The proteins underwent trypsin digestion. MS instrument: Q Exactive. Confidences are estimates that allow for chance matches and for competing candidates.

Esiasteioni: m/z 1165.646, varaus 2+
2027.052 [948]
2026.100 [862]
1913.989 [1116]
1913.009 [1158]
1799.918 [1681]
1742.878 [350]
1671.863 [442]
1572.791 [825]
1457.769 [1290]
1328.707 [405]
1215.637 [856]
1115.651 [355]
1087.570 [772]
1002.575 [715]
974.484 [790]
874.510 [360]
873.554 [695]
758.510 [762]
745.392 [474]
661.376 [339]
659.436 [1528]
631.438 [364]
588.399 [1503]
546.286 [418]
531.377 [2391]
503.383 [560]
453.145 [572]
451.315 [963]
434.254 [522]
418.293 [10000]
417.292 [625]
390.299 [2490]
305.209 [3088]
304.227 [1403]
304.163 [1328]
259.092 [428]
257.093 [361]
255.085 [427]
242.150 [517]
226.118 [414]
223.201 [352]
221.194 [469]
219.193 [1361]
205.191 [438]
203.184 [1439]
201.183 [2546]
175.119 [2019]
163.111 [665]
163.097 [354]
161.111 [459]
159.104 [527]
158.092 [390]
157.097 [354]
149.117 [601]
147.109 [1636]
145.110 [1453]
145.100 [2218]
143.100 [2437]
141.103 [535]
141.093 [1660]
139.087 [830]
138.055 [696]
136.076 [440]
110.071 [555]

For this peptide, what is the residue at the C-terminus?
Arginine (R)

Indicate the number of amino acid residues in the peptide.
The peptide has 18 residues.

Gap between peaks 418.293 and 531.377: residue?
Gap 113.084: leucine or isoleucine (L/I), residue mass 113.084.

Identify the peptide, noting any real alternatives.
[+304.2054]-IIGAVDQ[+0.9840]IQLTQAQLEER
Chance of being right: 0.98

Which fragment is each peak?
{"418.293": "b1", "390.299": "a1", "531.377": "b2", "175.119": "y1", "1799.918": "y16", "659.436": "b4", "588.399": "b3", "304.163": "y2", "1457.769": "y12", "1913.009": "y17", "1215.637": "y10", "1572.791": "y13", "974.484": "y8", "1087.570": "y9", "758.510": "b5", "1002.575": "b7", "503.383": "a2", "242.150": "internal IQ", "745.392": "y6", "1671.863": "y14", "259.092": "internal EE", "546.286": "y4", "1328.707": "y11", "158.092": "y1-NH3", "1115.651": "b8", "1742.878": "y15"}

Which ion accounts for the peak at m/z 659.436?
m/z: 659.436 | Ion: b4 | Description: the first 4 residues (IIGA), charge 1+

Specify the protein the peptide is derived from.
Caveolae-associated protein 1 (CAVIN1, Q6NZI2), residues 61 to 78.

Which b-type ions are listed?
b1, b2, b3, b4, b5, b7 and b8.

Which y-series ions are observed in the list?
y1, y2, y4, y6, y8, y9, y10, y11, y12, y13, y14, y15, y16 and y17.